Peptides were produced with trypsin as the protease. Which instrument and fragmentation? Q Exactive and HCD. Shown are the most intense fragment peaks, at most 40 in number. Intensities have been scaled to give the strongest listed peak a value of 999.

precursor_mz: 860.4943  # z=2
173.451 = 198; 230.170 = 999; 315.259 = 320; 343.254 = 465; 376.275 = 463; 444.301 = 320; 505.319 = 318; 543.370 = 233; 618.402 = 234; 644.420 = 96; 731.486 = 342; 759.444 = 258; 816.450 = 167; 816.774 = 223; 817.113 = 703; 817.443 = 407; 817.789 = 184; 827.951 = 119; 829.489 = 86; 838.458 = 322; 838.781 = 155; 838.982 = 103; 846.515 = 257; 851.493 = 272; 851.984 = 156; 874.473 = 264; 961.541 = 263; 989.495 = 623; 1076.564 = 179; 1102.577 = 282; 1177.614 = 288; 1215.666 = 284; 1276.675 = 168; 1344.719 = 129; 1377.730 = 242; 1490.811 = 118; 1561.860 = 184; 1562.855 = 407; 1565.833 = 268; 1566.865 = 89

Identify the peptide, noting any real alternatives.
{"[+229.1629]-LTVTDDDIIEK[+229.1629]": "confident"}

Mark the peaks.
intact tag (230.170); a1+ (315.259); b1+ (343.254); y1+ (376.275); b2+ (444.301); y2+ (505.319); b3+ (543.370); y3+ (618.402); b4+ (644.420); y4+ (731.486); b5+ (759.444); y5-NH3+ (829.489); y5+ (846.515); p-H2O++ (851.493); p-NH3++ (851.984); b6+ (874.473); y6+ (961.541); b7+ (989.495); y7+ (1076.564); b8+ (1102.577); y8+ (1177.614); b9+ (1215.666); y9+ (1276.675); b10+ (1344.719); y10+ (1377.730)

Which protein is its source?
Ubiquitin-activating enzyme E1 1 (UBA1, P93028), residues 524 to 534; the same sequence is also encoded elsewhere (other genes: 3).

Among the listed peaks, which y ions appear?
y1, y2, y3, y4, y5, y6, y7, y8, y9 and y10.